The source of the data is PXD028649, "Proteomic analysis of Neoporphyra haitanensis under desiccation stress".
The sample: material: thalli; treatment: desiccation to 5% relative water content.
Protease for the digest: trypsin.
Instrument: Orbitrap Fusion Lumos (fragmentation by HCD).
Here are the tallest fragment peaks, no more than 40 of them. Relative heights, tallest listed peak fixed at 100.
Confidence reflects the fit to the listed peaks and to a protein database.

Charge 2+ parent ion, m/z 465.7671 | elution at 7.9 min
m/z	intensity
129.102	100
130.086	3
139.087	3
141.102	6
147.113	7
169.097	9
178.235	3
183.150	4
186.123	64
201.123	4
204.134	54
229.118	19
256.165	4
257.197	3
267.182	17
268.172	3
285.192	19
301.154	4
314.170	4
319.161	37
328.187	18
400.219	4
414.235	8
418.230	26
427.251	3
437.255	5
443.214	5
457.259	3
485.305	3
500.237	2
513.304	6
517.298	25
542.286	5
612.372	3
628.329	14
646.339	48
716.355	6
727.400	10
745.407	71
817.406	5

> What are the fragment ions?
147.113: y1 +K, 204.134: y2 +G, 319.161: y3 +D, 418.230: y4 +V, 517.298: y5 +V, 646.339: y6 +E, 745.407: y7 +V, 437.255: y8^2+ +K, 186.123: b2 +GK, 285.192: b3 +V, 414.235: b4 +E, 513.304: b5 +V, 612.372: b6 +V, 727.400: b7 +D, 129.102: y1-18, 130.086: y1-17, 301.154: y3-18, 400.219: y4-18, 628.329: y6-18, 169.097: b2-17, 267.182: b3-18, 257.197: a3, 485.305: a5, 201.123: int VE-28, 229.118: int VE, 314.170: int VVD, 328.187: int VEV, 443.214: int EVVD

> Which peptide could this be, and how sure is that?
{"GKVEVVDGK": 0.99}